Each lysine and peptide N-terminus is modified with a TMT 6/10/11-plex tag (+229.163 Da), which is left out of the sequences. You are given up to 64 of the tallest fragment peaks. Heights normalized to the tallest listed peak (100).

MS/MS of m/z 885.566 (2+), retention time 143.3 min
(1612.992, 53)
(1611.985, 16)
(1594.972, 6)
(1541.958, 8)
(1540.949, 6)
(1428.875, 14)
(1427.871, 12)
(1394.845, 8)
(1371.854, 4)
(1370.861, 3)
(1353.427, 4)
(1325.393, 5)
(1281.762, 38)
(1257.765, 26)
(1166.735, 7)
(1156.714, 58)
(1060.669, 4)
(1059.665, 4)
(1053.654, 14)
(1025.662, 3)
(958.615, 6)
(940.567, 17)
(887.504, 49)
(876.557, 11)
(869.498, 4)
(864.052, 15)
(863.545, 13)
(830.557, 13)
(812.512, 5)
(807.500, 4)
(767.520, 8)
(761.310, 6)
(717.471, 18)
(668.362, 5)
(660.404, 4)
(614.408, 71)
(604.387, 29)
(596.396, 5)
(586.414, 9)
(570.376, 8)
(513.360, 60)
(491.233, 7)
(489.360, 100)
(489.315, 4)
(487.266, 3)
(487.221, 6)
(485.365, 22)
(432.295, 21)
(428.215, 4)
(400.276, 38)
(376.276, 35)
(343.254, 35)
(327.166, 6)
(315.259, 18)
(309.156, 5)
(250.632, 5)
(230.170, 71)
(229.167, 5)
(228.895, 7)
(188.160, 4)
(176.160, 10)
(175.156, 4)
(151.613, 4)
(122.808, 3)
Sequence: LGITPTQIIDLK 99%
Modifications: only the fixed ones | Chemical formula: C76[13C]8H146N16[15N]2O22 | Matched intensity: 72% | Bonds covered: 11 of 11 | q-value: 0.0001 | Source protein: DNA polymerase I (polA, A0AAC9Q253) | Organism: Lacticaseibacillus rhamnosus | Stretches of unproven order: none
Peak assignments: {"cleaved tag": 230.170, "internal PTQ-H2O": 309.156, "a_1": 315.259, "internal PTQ": 327.166, "b_1": 343.254, "y_1": 376.276, "b_2": 400.276, "internal TPTQ": 428.215, "a_3": 485.365, "y_2": 489.360, "b_3": 513.360, "a_4": 586.414, "b_4-H2O": 596.396, "y_3": 604.387, "b_4": 614.408, "internal PTQIID": 668.362, "y_4": 717.471, "b_6": 812.512, "y_5": 830.557, "prec-H2O++": 876.557, "b_7": 940.567, "y_6": 958.615, "a_8": 1025.662, "b_8": 1053.654, "y_7": 1059.665, "y_7 iso1": 1060.669, "y_8": 1156.714, "b_9": 1166.735, "y_9": 1257.765, "b_10": 1281.762, "b_11": 1394.845, "y_11": 1427.871, "y_11 iso1": 1428.875}

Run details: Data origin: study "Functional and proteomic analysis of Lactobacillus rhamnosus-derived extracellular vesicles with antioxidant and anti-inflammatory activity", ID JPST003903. Species of origin: Lacticaseibacillus rhamnosus. The sample: strain: BS-Pro-8 (KCTC 15876BP); material: bacterial vesicles (extracellular vesicles and cell-derived vesicles, pooled); method: TMT 6-plex, nano-LC C18, Orbitrap Exploris 480; tmt channels: extracellular vesicles and cell-derived vesicles. The sample was digested using trypsin. Acquired with HCD fragmentation.